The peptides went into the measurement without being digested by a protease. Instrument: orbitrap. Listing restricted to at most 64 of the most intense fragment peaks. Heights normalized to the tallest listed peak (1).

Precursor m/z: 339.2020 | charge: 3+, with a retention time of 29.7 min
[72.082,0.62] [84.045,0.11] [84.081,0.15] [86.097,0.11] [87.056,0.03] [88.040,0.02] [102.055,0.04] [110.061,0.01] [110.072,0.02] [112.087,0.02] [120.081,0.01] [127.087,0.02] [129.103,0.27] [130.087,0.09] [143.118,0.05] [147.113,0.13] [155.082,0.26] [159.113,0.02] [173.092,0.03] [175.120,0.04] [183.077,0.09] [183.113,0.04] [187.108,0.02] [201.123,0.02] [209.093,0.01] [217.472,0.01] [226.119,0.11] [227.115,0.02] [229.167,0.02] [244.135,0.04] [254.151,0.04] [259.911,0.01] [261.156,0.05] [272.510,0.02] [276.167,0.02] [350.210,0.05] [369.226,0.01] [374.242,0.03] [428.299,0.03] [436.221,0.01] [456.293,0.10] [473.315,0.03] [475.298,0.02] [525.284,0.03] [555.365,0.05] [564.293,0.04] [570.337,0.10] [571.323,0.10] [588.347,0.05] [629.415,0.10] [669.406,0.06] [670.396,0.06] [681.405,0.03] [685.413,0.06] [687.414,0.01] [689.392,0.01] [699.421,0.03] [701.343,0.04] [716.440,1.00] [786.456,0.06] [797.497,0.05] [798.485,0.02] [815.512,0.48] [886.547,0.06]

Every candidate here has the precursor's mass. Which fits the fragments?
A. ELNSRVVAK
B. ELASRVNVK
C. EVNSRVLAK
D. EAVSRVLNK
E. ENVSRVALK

D fits best.

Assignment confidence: near certain
Fragment ions: y(6) 716.440 | Imm-V 72.082 | y(7) 815.512 | y(1)-18 129.103 | Imm-K-17 84.081 | y(1) 147.113 | Imm-E-18 84.045 | Imm-L/I 86.097 | internal SRVL 456.293 | y(5) 629.415 | b(2)-18 183.077 | y(1)-17 130.087 | y(8) 886.547 | y(2) 261.156 | y(7)-18 797.497 | y(6)-17^2+ 350.210 | a(1) 102.055 | a(2) 173.092 | y(4) 473.315 | y(6)-17 699.421 | y(3) 374.242 | b(5)-18 525.284 | Imm-N 87.056 | internal VS-28 159.113 | y(7)-17 798.485 | internal VS 187.108 | Imm-R-17 112.087 | y(7)^3+ 272.510 | b(7)-18^2+ 369.226